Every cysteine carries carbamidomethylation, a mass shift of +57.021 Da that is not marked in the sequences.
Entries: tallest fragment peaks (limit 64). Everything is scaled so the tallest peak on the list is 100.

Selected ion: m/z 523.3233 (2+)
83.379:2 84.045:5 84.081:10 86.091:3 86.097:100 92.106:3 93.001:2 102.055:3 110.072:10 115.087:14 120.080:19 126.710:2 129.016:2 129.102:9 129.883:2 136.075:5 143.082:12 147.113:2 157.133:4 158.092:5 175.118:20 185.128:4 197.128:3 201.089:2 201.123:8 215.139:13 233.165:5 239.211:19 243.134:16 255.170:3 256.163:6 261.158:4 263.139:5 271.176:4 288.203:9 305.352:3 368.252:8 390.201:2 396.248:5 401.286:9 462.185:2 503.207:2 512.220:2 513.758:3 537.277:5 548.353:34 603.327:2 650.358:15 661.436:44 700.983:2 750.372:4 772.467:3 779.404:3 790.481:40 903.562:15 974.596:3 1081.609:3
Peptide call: AALEIFLLR
Probability correct: 99%
Also possible: none close
Calculated monoisotopic mass: 1044.6332 Da; Precursor mass error: -1.1 ppm; From protein: SNX4 (MEDL_55542, A0A8S3UIU9); Position in protein: 137-145; Protein's organism: Mytilus edulis; Observed mass: 1044.632 Da
Explained peaks: immonium E-H2O 84.05 | immonium L/I 86.10 | immonium E 102.06 | a(2) 115.09 | immonium F 120.08 | b(2) 143.08 | AL-CO internal 157.13 | y(1)-NH3 158.09 | y(1) 175.12 | AL internal 185.13 | LE-CO internal 215.14 | IF-CO internal 233.17 | LE internal 243.13 | b(3) 256.16 | IF internal 261.16 | y(2)-NH3 271.18 | y(2) 288.20 | EIF internal 390.20 | y(3) 401.29 | y(4) 548.35 | y(5) 661.44 | y(6)-H2O 772.47 | y(6) 790.48 | y(7) 903.56 | y(8) 974.60

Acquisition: The sample was prepared from Mytilus edulis. The study tests how isolated mitochondria of the blue mussel respond to acute hypoxia-reoxygenation stress (10 min anoxia then 15 min reoxygenation) compared with normoxic controls. Enriched mitochondrial phosphoproteins were analysed by label-free LC-MS/MS in five biological replicates per condition. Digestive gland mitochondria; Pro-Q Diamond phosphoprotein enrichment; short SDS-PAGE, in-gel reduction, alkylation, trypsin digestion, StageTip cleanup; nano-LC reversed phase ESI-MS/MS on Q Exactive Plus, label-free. Sample conditions: material: digestive gland mitochondria; extract: phosphoprotein enrichment; treatment: hypoxia-reoxygenation (10 min anoxia, 15 min reoxygenation). The proteins underwent trypsin digestion.